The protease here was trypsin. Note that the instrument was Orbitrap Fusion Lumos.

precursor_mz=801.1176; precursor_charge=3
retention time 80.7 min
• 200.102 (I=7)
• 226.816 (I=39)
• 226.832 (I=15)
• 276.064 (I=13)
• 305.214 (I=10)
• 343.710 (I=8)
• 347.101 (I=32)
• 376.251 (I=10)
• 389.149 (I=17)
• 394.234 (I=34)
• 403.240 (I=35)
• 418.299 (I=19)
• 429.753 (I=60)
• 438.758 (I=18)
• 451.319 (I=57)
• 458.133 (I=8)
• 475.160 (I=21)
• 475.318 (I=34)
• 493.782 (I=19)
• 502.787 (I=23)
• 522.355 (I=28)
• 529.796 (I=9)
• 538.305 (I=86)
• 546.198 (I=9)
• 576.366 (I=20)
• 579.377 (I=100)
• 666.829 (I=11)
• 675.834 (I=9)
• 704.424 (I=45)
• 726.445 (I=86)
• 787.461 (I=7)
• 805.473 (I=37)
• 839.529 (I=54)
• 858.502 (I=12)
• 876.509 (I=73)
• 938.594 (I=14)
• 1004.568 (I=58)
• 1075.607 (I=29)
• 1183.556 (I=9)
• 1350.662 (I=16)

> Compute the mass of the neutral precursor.
That works out to 2400.331 Da: (m/z − 1.00728) × 3.

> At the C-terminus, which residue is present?
Lysine (K).

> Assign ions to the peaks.
451.32: y1 | 522.36: y2 | 579.38: y3 | 726.45: y4 | 839.53: y5 | 938.59: y6 | 376.25: b1 | 475.32: b2 | 576.37: b3 | 704.42: b4 | 805.47: b5 | 876.51: b6 | 1004.57: b7 | 1075.61: b8 | 1350.66: b10 | 787.46: b5-H2O | 858.50: b6-H2O | 200.10: int AQ | 276.06: int C(cam)D | 347.10: int AC(cam)D | 389.15: int C(cam)DL | 475.16: int QAC(cam)D | 305.21: tag ion

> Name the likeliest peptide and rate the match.
(tmtpro)-AVTQTAQAC(cam)DLVIFGAK(tmtpro) (prob. 99%)

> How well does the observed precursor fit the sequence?
Error -0.9 ppm vs. calculated m/z 801.1183.

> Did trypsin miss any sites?
No missed sites.